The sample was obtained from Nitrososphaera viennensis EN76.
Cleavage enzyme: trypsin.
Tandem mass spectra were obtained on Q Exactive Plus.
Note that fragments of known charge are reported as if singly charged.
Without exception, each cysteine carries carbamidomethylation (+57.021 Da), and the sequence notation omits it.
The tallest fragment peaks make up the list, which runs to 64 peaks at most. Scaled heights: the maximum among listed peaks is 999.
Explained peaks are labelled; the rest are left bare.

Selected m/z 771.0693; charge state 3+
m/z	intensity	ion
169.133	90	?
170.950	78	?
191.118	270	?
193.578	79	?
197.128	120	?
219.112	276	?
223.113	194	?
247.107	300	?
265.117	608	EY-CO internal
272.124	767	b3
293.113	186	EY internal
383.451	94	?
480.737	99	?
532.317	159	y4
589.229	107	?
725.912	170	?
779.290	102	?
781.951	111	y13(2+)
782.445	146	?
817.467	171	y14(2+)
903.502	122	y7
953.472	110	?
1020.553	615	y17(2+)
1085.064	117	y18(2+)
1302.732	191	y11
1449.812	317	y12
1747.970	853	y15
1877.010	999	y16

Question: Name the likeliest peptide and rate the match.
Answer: AAEYENAIFSLAKELERTQK (confidence 99%)

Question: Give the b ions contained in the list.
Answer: b3.